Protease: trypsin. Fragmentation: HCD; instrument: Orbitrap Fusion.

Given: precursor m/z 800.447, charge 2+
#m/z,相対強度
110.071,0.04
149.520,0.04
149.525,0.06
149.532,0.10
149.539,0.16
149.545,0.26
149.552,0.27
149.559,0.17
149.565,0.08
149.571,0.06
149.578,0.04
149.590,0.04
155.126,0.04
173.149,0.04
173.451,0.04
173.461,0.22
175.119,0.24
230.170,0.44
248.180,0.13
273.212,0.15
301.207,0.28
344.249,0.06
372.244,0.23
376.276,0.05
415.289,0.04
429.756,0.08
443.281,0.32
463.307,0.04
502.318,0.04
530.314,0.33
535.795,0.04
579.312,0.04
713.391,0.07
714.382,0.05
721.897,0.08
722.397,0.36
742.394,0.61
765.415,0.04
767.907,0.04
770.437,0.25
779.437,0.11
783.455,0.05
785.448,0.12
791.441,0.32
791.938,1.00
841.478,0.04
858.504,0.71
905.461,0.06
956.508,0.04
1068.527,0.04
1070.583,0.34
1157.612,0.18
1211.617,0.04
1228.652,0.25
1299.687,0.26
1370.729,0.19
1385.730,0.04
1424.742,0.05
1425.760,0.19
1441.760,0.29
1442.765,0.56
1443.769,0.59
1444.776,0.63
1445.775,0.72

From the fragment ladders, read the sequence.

Neutral mass 1598.879 Da (precursor m/z 800.447, 2+).

y series, read from the C-terminus, beginning at water plus a proton (19.018):
y1 175.119: +156.101 = R
y(n) 858.504: +683.385 = an unresolved gap
y(n) 1070.583: +212.079 = a gap that could be D + P
y(n) 1157.612: +87.029 = S
y(n) 1228.652: +71.040 = A
y(n) 1299.687: +71.035 = A
Delta mass, final y ion to intact peptide (MH+): 300.20 = A with the terminal +229.16

b ions: N-terminus first, starting mass one proton (1.007):
b1 301.207: +300.200 = A with the terminal +229.16
b2 372.244: +71.037 = A
b3 443.281: +71.037 = A
b4 530.314: +87.033 = S
b6 742.394: +212.080 = a gap that could be D + P
b7 905.461: +163.067 = Y
b8 1068.527: +163.066 = Y
MH+ minus water minus the last b ion: 513.35 = a gap that could be K(+229.16) + R

Across the two ladders, b 1068.527 to the complement of y 175.119: 357.25 = K(+229.16)

These singly charged ions give only part of the sequence: [TMT6plex]-AAAS[212.080]YYK[TMT6plex]R.

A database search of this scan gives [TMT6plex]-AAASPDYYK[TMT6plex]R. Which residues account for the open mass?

Gap 212.080 -> PD (212.080)
The whole peptide comes to 1598.882 Da, against 1598.879 measured.

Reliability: 0.99
Assigned peaks: 175.119: y1, 230.170: cleaved tag, 273.212: a1, 301.207: b1, 344.249: a2, 372.244: b2, 415.289: a3, 443.281: b3, 502.318: a4, 530.314: b4, 535.795: y6 2+, 579.312: y7 2+, 713.391: b9 2+, 742.394: b6, 791.441: precursor-H2O 2+, 791.938: precursor-NH3 2+, 841.478: y4-NH3, 858.504: y4, 905.461: b7, 956.508: y5-NH3, 1068.527: b8, 1070.583: y6, 1157.612: y7, 1211.617: y8-NH3, 1228.652: y8, 1299.687: y9